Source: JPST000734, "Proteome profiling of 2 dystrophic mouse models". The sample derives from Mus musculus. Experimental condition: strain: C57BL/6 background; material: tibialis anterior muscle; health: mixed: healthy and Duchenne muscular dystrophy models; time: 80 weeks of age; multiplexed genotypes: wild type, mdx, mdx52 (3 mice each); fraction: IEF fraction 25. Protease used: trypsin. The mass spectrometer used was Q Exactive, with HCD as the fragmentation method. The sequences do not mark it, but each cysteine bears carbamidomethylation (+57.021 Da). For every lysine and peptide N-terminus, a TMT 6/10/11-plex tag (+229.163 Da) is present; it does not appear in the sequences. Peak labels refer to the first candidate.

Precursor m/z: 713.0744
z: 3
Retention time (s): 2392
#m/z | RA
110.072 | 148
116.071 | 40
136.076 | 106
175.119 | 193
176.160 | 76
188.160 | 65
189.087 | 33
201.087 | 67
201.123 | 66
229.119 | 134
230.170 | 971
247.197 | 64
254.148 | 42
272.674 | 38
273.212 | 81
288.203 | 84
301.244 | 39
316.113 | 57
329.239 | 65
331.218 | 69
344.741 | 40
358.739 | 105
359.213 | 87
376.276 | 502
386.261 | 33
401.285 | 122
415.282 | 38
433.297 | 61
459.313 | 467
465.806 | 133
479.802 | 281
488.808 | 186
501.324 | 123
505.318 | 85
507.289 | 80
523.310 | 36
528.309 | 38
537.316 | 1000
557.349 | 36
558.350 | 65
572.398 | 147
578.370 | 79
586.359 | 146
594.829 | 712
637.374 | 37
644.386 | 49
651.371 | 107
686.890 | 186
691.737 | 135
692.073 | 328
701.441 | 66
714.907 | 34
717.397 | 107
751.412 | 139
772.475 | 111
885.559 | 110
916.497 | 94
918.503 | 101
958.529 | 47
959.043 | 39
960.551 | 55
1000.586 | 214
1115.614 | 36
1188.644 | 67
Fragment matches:
376.276,y1 +K
523.310,y2 +M[+15.9949]
359.213,b1 +E
358.739,b2++ +K
415.282,b3++ +L
479.802,b4++ +E
537.316,b5++ +N[+0.9840]
1188.644,b6 +D
594.829,b6++
651.371,b7++ +I
686.890,b8++ +A
751.412,b9++ +E
459.313,y2-CH4SO
572.398,y3-CH4SO
701.441,y4-CH4SO
772.475,y5-CH4SO
885.559,y6-CH4SO
1000.586,y7-CH4SO
1115.614,y8-CH4SO
528.309,b5-H2O++
331.218,a1
691.737,p-CH4SO+++
230.170,whole tag
692.073,p-CH4SO+++ isotope
ID: EKLEN[+0.9840]DIAEIM[+15.9949]K (prob. 0.99)
Molecular formula: C85[13C]12H164N17[15N]3O30S
Theoretical neutral mass: 2136.1957 Da
Mass error: +2.7 ppm
Intensity explained: 65%
Cleavages seen: 11 of 11
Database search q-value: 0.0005